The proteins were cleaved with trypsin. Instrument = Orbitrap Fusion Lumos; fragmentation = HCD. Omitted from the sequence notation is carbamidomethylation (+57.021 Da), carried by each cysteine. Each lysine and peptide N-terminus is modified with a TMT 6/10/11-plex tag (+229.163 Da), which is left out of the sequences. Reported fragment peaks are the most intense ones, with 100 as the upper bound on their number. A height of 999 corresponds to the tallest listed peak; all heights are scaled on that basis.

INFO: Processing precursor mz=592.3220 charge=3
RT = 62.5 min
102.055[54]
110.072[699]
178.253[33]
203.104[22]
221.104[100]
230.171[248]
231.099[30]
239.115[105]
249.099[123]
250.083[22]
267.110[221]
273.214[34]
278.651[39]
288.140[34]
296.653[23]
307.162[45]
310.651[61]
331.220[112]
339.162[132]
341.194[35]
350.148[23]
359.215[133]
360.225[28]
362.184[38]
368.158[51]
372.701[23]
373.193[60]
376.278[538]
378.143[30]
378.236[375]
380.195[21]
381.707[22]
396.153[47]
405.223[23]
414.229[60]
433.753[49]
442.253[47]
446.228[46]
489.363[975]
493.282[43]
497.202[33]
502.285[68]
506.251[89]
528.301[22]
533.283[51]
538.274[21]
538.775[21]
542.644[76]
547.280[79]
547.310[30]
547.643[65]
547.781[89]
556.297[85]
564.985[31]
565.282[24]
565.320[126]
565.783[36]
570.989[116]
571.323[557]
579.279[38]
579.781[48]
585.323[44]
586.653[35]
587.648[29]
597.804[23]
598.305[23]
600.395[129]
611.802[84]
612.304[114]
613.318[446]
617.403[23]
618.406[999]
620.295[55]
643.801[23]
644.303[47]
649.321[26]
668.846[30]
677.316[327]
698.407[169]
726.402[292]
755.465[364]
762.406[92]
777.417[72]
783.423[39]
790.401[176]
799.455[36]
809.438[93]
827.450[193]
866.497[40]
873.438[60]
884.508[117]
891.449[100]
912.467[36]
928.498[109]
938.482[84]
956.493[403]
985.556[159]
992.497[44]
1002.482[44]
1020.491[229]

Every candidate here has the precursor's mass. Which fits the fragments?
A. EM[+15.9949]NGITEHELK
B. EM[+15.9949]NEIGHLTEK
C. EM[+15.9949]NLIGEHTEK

Answer: A
b and y ions matched: 17 for A, 5 for B and 4 for C.

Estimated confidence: firm, 99%
Peaks accounted for:
y3	618.41
y2	489.36
immonium H	110.07
y1	376.28
b4-CH4SO	613.32
b7-CH4SO	956.49
y4 2+	378.24
y4	755.47
b4	677.32
b5-CH4SO	726.40
whole tag	230.17
b7	1020.49
internal-EH	267.11
b6-CH4SO	827.45
b5	790.40
y6	985.56
b1	359.22
y3-H2O	600.40
internal-EH-H2O	249.10
y5	884.51
precursor-CH4SO 3+	570.99
a1	331.22
internal-EH-CO	239.12
b6	891.45
a5	762.41
b2	506.25
b3-CH4SO	556.30
b6-H2O	873.44
b3	620.30
immonium E	102.06
internal-TEH	368.16
y5-H2O 2+	433.75
b8 2+ iso1	579.78
internal-EHE	396.15
b2-CH4SO	442.25
b7-H2O	1002.48
a7	992.50
y6 2+	493.28
y5-H2O	866.50
internal-HEL-H2O	362.18
b8 2+	579.28
internal-TEHE	497.20
internal-EHE-H2O	378.14
internal-TE	231.10
a4	649.32
b9 2+	643.80
internal-TEH-H2O	350.15
internal-TE-CO	203.10
internal-HEL	380.20